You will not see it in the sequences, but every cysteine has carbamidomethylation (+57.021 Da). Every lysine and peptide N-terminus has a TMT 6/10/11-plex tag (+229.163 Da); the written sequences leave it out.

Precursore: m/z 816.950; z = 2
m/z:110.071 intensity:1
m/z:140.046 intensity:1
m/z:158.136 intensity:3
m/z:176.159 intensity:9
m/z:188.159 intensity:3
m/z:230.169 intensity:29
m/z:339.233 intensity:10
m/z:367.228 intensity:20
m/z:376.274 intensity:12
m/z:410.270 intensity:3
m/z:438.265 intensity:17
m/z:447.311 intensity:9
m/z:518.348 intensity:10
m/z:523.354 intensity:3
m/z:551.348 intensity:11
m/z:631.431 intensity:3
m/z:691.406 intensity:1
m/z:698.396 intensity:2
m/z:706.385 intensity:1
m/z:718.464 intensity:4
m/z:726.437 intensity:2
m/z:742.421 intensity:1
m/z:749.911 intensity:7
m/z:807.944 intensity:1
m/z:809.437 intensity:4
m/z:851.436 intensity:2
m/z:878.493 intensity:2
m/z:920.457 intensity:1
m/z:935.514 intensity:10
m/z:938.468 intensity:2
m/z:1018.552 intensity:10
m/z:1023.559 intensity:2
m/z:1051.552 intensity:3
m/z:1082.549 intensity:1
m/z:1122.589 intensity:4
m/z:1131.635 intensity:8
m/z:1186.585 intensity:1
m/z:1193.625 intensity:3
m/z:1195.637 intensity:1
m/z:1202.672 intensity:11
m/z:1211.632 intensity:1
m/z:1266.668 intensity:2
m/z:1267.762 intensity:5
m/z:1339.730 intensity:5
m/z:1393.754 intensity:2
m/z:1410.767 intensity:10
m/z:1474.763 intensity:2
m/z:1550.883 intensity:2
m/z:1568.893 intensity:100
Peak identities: y1+ +K 376.27, y2+ +A 447.31, y3+ +A 518.35, y4+ +I 631.43, y5+ +S 718.46, y6+ +C 878.49, y7+ +G 935.51, y8+ +M[Oxidation] 1082.55, y9+ +L 1195.64, y10+ +A 1266.67, b1+ +H 367.23, b2+ +A 438.27, b3+ +L 551.35, b9+ 1186.59, y8-CH4SO+ 1018.55, y9-CH4SO+ 1131.64, y10-CH4SO+ 1202.67, b5-CH4SO+ 691.41, b6-CH4SO+ 851.44, b7-CH4SO+ 938.47, b8-CH4SO+ 1051.55, b9-CH4SO+ 1122.59, b10-CH4SO+ 1193.63, a1+ 339.23, a2+ 410.27, a3+ 523.35, precursor-H2O++ 807.94, imm(H) 110.07, cleaved tag 230.17
Candidates, best first:
1) HALM[Oxidation]GCSIAAK	99%
Modifications: oxidation on M4 | Chemical formula: C64[13C]8H123N17[15N]2O19S2 | Intensity explained: 54% | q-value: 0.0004 | Protein: Uncharacterized protein (NEMVEDRAFT_v1g243450, A7S7W7) | Measured neutral mass: 1631.885 Da | Stretches of unproven order: none

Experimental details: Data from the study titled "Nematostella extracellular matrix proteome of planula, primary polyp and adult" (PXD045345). The specimen is from Nematostella vectensis. Sample conditions: material: decellularized mesoglea (extracellular matrix). Enzyme used for proteolysis: trypsin. Instrument | Q Exactive.